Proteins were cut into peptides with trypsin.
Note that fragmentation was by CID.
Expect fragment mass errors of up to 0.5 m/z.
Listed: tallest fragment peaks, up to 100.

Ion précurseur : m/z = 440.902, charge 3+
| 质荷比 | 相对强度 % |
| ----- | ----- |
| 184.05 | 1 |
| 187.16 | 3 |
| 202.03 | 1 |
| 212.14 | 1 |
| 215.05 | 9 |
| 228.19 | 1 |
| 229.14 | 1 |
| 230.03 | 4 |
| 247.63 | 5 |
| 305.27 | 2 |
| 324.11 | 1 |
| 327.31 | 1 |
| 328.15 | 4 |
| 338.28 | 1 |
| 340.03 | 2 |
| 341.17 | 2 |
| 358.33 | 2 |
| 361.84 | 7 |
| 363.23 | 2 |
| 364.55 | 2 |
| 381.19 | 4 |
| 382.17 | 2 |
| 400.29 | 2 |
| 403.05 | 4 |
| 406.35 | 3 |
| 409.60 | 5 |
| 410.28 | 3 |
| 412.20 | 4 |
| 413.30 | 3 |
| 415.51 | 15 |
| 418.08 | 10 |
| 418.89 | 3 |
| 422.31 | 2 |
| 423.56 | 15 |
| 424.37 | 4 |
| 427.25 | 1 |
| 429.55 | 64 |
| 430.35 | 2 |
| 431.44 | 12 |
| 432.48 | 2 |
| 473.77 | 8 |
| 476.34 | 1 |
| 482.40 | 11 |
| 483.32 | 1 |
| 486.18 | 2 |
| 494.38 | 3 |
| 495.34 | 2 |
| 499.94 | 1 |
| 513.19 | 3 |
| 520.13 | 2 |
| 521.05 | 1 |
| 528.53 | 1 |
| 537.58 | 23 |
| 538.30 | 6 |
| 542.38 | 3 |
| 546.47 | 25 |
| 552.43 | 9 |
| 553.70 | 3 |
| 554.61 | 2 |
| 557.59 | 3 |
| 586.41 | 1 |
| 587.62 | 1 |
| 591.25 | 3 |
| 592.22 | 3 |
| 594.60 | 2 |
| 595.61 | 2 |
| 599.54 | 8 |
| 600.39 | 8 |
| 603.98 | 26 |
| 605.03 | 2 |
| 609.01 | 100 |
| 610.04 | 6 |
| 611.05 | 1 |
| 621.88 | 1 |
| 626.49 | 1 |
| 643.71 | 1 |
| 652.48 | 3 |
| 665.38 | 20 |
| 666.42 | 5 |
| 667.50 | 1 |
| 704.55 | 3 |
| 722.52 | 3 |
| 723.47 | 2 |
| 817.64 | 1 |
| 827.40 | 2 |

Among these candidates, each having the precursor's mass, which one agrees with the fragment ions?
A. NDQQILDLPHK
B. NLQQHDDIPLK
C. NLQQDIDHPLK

Select A (NDQQILDLPHK). b and y ions matched in the spectrum: 17 for A, 6 for B and 14 for C.

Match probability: 99%
Annotated peaks: 381.19 (y3), 494.38 (y4), 609.01 (y5), 305.27 (y5++), 722.52 (y6), 361.84 (y6++), 418.08 (y7++), 482.40 (y8++), 546.47 (y9++), 603.98 (y10++), 230.03 (b2), 363.23 (y3-H2O), 473.77 (y8-NH3++ or y8-H2O++), 610.04 (y5 13C), 723.47 (y6 13C)